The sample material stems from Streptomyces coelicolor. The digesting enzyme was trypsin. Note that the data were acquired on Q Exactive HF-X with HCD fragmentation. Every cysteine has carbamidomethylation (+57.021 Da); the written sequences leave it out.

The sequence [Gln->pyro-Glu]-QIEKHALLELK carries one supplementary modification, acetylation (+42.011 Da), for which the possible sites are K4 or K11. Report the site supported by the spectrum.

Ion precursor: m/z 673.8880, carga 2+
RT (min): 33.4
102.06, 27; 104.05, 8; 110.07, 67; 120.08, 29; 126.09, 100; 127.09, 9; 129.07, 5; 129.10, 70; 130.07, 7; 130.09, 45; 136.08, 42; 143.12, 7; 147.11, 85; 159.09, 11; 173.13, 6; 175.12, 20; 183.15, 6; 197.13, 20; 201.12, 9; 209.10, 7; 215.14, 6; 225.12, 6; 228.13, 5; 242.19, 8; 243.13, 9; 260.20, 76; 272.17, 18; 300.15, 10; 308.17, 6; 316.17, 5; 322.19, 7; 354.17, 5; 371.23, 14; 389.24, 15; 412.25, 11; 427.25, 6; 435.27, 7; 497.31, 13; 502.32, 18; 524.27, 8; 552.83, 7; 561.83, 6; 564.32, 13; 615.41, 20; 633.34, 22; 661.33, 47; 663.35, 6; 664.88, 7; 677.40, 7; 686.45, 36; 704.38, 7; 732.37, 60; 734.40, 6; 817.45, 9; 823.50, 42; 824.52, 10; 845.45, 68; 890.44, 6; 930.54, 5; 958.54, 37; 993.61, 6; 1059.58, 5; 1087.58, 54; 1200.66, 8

Position of the modification: K4. Written out: [Gln->pyro-Glu]-QIEK[Acetyl]HALLELK. The modification must be on K4, not on K11, to fit y1 at 147.11, y2 at 260.20 and b7 at 845.45.

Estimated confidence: very strong
Ions assigned: 147.11 is y1 | 260.20 is y2 | 389.24 is y3 | 502.32 is y4 | 615.41 is y5 | 686.45 is y6 | 823.50 is y7 | 412.25 is y7^2 | 993.61 is y8 | 497.31 is y8^2 | 561.83 is y9^2 | 225.12 is b2 | 354.17 is b3 | 524.27 is b4 | 661.33 is b5 | 732.37 is b6 | 845.45 is b7 | 958.54 is b8 | 1087.58 is b9 | 1200.66 is b10 | 129.10 is y1-H2O | 130.09 is y1-NH3 | 242.19 is y2-H2O | 552.83 is y9-H2O^2 | 197.13 is a2 | 633.34 is a5 | 704.38 is a6 | 817.45 is a7 | 930.54 is a8 | 1059.58 is a9 | 664.88 is precursor-H2O^2 | 209.10 is int(HA) | 215.14 is int(IE-CO) | 243.13 is int(IE) | 300.15 is int(EK[Acetyl]) | 308.17 is int(K[Acetyl]H) | 322.19 is int(HAL) | 427.25 is int(ALLE) | 435.27 is int(HALL) | 102.06 is imm. E | 110.07 is imm. H | 126.09 is imm. K(ac)-NH3 | 143.12 is imm. K(ac)